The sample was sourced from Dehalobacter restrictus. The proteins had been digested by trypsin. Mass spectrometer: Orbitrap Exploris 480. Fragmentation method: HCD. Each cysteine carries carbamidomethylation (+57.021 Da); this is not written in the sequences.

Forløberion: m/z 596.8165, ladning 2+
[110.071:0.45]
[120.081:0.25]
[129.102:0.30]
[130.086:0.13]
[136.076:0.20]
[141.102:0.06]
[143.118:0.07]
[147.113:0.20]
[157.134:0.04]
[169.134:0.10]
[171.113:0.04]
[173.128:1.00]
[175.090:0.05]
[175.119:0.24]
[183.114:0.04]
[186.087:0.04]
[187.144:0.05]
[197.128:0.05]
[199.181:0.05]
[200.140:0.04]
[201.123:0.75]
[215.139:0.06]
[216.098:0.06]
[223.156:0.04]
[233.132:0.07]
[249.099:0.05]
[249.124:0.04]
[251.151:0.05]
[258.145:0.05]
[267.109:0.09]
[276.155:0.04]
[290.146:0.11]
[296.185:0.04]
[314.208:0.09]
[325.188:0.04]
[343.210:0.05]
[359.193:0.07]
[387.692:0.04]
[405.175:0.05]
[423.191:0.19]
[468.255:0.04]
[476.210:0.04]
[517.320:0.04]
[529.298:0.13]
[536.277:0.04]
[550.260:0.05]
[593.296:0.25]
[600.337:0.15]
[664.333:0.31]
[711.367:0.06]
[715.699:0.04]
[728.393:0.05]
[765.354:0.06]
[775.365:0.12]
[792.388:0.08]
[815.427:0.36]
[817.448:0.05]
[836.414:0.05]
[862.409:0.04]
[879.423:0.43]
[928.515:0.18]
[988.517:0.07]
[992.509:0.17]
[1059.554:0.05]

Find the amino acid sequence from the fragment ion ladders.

The precursor's neutral mass is 1191.618 Da, given m/z 596.8165 and charge 2+.

Beginning at water plus a proton (19.018), read the y ions from the C-terminus:
y1 147.113: +128.095 = K
y2 276.155: +129.042 = E
y3 423.191: +147.036 = M(+15.99)
y4 536.277: +113.086 = L/I
y5 593.296: +57.019 = G
y6 664.333: +71.037 = A
y7 792.388: +128.055 = Q
y8 879.423: +87.035 = S
y9 992.509: +113.086 = L/I
Between the last y ion and the whole peptide (MH+): 200.12 = a gap that fits L/I + S, or T + V (order open)

b ladder, starting at 1.007 for a proton, read from the N-terminus:
b2 201.123: +200.116 = a gap that fits L/I + S, or T + V (order open)
b3 314.208: +113.085 = L/I
b5 529.298: +215.090 = a gap that fits N + T, or Q + S (order open)
b6 600.337: +71.039 = A

Sequence with mass gaps: [200.116 Da]LSQAGLM(ox)EK. L = Leu or Ile.

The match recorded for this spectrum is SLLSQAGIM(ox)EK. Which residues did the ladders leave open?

SL accounts for the 200.116 gap (calc. 200.116).
Total: 1191.617 Da calculated, 1191.618 Da from the precursor.

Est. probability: 0.99
Interpreted peaks: 173.128 (a2), 201.123 (b2), 879.423 (y8), 815.427 (y8-CH4SO), 664.333 (y6), 129.102 (y1-H2O), 593.296 (y5), 147.113 (y1), 423.191 (y3), 928.515 (y9-CH4SO), 992.509 (y9), 600.337 (b6), 130.086 (y1-NH3), 529.298 (b5), 775.365 (y7-NH3), 314.208 (b3), 792.388 (y7), 359.193 (y3-CH4SO), 143.118 (int. GI-CO), 216.098 (int. SQ), 258.145 (y2-H2O), 728.393 (y7-CH4SO), 171.113 (int. GI), 536.277 (y4), 276.155 (y2), 183.114 (b2-H2O), 387.692 (y7-H2O++)